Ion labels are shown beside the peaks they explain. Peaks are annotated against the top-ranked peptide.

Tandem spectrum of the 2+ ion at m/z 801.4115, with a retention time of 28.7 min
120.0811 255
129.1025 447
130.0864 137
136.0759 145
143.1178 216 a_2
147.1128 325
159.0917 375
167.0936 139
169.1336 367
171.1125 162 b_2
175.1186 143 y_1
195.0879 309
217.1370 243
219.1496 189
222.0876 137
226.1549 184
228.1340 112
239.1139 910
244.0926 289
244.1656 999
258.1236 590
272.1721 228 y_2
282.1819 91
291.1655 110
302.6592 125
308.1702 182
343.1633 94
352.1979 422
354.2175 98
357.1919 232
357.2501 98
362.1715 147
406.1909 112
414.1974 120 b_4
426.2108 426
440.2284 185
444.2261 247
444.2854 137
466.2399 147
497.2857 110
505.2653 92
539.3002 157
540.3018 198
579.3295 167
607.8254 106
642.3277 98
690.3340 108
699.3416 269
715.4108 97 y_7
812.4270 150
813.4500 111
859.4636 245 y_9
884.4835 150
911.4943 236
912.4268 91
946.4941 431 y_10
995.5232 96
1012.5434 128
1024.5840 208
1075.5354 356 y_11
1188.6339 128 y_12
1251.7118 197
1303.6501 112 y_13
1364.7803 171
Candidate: GIQDLESGSSAATLPR - very high, 99%
Molecular formula: C66H112N20O26
Calculated mass: 1600.8057 Da
Error: +1.7 ppm
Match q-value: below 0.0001
Protein's organism: Echinococcus multilocularis
Probable second peptide in the scan: THINLIVIGHVDSGK (2+, m/z 801.95): 147.1128 -> y_1; 239.1139 -> b_2; 291.1655 -> y_3; 352.1979 -> b_3; 406.1909 -> y_4; 466.2399 -> b_4; 505.2653 -> y_5; 699.3416 -> y_7; 812.4270 -> y_8; 911.4943 -> y_9; 1024.5840 -> y_10; 1251.7118 -> y_12; 1364.7803 -> y_13

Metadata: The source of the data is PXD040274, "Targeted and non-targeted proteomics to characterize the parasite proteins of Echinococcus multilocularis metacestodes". The sample derives from Echinococcus multilocularis. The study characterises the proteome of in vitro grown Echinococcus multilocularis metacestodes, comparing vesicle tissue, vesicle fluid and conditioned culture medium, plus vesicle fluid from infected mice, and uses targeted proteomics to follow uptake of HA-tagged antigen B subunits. Sample conditions: material: metacestode vesicle tissue; method: nanoLC C18, Q Exactive, data-dependent label-free. Proteins were proteolysed with trypsin. These are HCD spectra.